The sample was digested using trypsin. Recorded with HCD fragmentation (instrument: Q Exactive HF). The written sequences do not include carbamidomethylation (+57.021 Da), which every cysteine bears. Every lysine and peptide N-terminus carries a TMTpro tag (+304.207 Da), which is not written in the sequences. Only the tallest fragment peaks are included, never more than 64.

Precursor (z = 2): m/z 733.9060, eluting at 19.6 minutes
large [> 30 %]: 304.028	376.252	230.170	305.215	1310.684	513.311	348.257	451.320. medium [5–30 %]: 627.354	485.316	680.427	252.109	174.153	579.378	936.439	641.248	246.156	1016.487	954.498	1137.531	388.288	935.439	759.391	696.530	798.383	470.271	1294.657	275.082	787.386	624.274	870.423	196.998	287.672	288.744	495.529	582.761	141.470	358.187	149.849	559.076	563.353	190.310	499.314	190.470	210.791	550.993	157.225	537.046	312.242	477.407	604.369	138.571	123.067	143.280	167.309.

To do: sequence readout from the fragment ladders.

Converting the precursor at m/z 733.9060 (2+) to neutral mass gives 1465.797 Da.

y ladder as read from the C-terminus, with water plus a proton (19.018) as the base:
y1 451.320: +432.302 = K(+304.21)
y2 579.378: +128.058 = Q
y3 680.427: +101.049 = T
y5 954.498: +274.071 = a gap that may be C(+57.02) + N (this step gives no order)
From the last y ion to the whole peptide (MH+): 512.31 = a gap that may be A + H, after taking off the terminal +304.21 (this step gives no order)

b ladder as read from the N-terminus, with a proton (1.007) as the base:
b1 376.252: +375.245 = A with the terminal +304.21
b2 513.311: +137.059 = H
b3 627.354: +114.043 = N
b4 787.386: +160.032 = C(+57.02)
b6 1016.487: +229.101 = a gap that may be Q + T (this step gives no order)
How far from the last b ion to MH+ minus water? 432.31 = K(+304.21)

The peptide AHNCTQK is the match, with a theoretical mass of 1465.796 Da.

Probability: 99%
Peak identities: y1 = 451.320, y2 = 579.378, y3 = 680.427, y5 = 954.498, b1 = 376.252, b2 = 513.311, b3 = 627.354, b4 = 787.386, b6 = 1016.487, b5-H2O = 870.423, a1 = 348.257, a2 = 485.316, a4 = 759.391, cleaved tag = 305.215